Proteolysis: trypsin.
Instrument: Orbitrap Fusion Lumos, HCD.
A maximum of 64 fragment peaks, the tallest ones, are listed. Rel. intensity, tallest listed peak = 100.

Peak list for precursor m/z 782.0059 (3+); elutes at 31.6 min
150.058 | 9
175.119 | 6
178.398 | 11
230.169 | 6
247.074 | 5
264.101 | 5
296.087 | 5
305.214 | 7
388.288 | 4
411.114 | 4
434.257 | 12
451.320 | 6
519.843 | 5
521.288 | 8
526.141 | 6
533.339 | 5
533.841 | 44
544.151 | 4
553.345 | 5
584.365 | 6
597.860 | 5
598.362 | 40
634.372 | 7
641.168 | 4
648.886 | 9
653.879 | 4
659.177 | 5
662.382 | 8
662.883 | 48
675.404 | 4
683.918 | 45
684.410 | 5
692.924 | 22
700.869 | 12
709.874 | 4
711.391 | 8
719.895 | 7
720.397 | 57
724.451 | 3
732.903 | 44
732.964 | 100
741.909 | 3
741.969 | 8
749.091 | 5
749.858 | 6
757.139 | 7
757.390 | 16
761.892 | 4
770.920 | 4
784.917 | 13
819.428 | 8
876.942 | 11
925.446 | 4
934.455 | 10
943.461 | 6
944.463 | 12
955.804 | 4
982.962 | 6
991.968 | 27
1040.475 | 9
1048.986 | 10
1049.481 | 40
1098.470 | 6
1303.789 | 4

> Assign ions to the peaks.
150.058 → y1
264.101 → y2
434.257 → b1
521.288 → b2
634.372 → b3
533.841 → b4²⁺
598.362 → b5²⁺
662.883 → b6²⁺
720.397 → b7²⁺
784.917 → b8²⁺
247.074 → y2-NH3
653.879 → b6-H2O²⁺
711.391 → b7-H2O²⁺
819.428 → b9-H3PO4²⁺
876.942 → b10-H3PO4²⁺
934.455 → b11-H3PO4²⁺
991.968 → b12-H3PO4²⁺
1048.986 → b13-H3PO4²⁺
305.214 → tag ion

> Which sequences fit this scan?
[+304.2071]-ESLK[+304.2071]EEDES[+79.9663]DDDNM
Estimated confidence: confident, 99%
Lower-ranked matches: none

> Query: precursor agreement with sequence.
The expected m/z is 782.0059, making the error 0.0 ppm.

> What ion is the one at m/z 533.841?
At m/z 533.841 the ion is b4²⁺, which denotes the first 4 residues (ESLK), charge 2+.

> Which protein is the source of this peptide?
Proteasome subunit alpha type-3 (PSMA3, P25788), residues 242 to 255.